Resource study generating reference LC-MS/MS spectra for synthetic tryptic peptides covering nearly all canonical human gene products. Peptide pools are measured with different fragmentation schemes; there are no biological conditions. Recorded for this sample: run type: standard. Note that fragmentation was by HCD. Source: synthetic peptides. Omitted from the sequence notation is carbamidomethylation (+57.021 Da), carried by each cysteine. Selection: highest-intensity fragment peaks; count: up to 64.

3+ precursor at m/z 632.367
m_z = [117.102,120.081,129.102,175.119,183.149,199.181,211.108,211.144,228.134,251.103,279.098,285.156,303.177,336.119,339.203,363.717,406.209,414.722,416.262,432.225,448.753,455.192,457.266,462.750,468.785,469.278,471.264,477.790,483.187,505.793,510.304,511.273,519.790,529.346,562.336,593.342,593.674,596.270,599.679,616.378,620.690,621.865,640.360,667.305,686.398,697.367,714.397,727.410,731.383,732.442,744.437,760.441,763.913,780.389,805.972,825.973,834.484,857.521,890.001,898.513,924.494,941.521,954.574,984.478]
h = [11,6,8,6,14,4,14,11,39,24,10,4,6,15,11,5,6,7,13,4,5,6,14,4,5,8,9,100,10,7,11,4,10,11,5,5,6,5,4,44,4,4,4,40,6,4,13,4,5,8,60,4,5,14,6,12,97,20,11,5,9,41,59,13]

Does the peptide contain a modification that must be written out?
No, nothing to report.

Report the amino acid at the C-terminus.
R = arginine.

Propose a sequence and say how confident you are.
VQGFKNGPLPLQSLLQR, probability 0.99

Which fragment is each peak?
* 120.081 = imm(F)
* 175.119 = y1
* 183.149 = internal-PL-CO
* 211.108 = b2-NH3
* 211.144 = internal-PL
* 228.134 = b2
* 285.156 = b3
* 303.177 = y2
* 339.203 = internal-PLQ
* 363.717 = y6-H2O(2+)
* 406.209 = b8-NH3(2+)
* 414.722 = b8(2+)
* 416.262 = y3
* 432.225 = b4
* 462.750 = b9-NH3(2+)
* 468.785 = y8-H2O(2+)
* 469.278 = y8-NH3(2+)
* 471.264 = b9(2+)
* 477.790 = y8(2+)
* 511.273 = b10-NH3(2+)
* 519.790 = b10(2+)
* 529.346 = y4
* 616.378 = y5
* 640.360 = b12(2+)
* 727.410 = y6-NH3
* 731.383 = b7
* 732.442 = y13(2+)
* 744.437 = y6
* 805.972 = y14(2+)
* 825.973 = y15-NH3(2+)
* 834.484 = y15(2+)
* 857.521 = y7
* 890.001 = y16-NH3(2+)
* 898.513 = y16(2+)
* 924.494 = b9-NH3
* 941.521 = b9
* 954.574 = y8

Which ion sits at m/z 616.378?
mz=616.378; ion=y5; description=the last 5 residues (SLLQR), charge 1+